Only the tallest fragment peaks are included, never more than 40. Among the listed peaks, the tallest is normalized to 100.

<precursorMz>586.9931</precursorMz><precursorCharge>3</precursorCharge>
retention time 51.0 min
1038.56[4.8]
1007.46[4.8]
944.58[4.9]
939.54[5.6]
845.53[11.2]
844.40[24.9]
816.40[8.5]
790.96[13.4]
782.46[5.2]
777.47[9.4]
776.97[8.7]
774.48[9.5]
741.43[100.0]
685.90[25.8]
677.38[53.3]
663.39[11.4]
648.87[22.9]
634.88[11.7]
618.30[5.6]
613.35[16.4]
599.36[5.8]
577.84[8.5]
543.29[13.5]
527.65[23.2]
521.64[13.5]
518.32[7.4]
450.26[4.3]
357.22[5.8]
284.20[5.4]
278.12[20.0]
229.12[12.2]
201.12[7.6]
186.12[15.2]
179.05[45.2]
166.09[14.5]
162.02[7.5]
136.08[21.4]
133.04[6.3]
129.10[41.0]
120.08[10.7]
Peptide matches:
1. GTRIDSIRGVVAAGKVC[Carbamidomethyl] (99%)
PTMs: carbamidomethylation on C17 | Theoretical neutral mass: 1757.9570 Da | Precursor mass error: +0.2 ppm | Share of listed intensity explained: 54% | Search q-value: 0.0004 | Protein: MAGUK p55 subfamily member 2 (MPP2, Q14168) | Position in protein: 452-468 | Taxon: Homo sapiens | Measured neutral mass: 1757.957 Da | Termini: one end was not made by the enzyme | Order not shown by the fragments: G1-D5, S6-R8, G9-V11
Peak assignments:
741.43 b(15)++
677.38 b(14)++
179.05 y(1)
648.87 b(13)++
278.12 y(2)
613.35 b(12)++
186.12 int. GK
543.29 b(5)
790.96 b(16)++
229.12 int. ID
577.84 b(11)++
201.12 int. SI
133.04 immonium C(cam)
782.46 b(16)-NH3++
1038.56 b(10)-NH3
450.26 b(8)++

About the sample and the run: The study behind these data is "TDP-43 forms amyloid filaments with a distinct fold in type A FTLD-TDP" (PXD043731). The sample was taken from Homo sapiens. The study determines cryo-EM structures of assembled TDP-43 filaments from prefrontal cortex of individuals with type A FTLD-TDP. Mass spectrometry of the sarkosyl-insoluble, pronase-treated filament fraction was used to identify post-translational modifications of assembled TDP-43. The two runs are STAGE-tip fractions of chymotryptic digests; there is no control group. Protease used: chymotrypsin. Measured on Orbitrap Eclipse (HCD).